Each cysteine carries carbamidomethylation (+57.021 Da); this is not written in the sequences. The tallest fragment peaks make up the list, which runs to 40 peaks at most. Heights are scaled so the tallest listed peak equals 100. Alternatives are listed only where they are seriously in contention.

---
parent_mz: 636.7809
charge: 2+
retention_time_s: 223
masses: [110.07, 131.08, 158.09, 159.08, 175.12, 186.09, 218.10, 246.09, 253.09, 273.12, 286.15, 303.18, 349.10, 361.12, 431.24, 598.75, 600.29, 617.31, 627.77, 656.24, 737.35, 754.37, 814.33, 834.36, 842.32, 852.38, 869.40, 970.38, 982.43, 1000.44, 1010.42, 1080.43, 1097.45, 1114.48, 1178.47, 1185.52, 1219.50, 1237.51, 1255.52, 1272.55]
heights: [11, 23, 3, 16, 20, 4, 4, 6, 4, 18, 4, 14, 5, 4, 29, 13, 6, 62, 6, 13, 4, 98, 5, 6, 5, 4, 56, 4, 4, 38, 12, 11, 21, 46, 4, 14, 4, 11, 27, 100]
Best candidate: SANMDHWQQR (confidence 0.99)
Explained intensity: 89%; Cleavages seen: 9 of 9
Ions assigned: {"y1": 175.12, "y2": 303.18, "y3": 431.24, "y4": 617.31, "y5": 754.37, "y6": 869.40, "y7": 1000.44, "y8": 1114.48, "y9": 1185.52, "b2": 159.08, "b3": 273.12, "b6": 656.24, "b7": 842.32, "b8": 970.38, "y1-NH3": 158.09, "y2-NH3": 286.15, "y4-NH3": 600.29, "y5-NH3": 737.35, "y6-NH3": 852.38, "y7-H2O": 982.43, "y8-NH3": 1097.45, "b9-H2O": 1080.43, "a2": 131.08, "a7": 814.33, "prec-H2O^2+": 627.77, "prec": 1272.55, "internal-AN": 186.09, "internal-NM-CO": 218.10, "internal-NM": 246.09, "internal-DH": 253.09, "internal-NMD": 361.12, "immonium H": 110.07}

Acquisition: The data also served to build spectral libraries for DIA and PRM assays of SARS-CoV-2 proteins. Enzyme used for proteolysis: trypsin. The measurements were made on Orbitrap Fusion Lumos.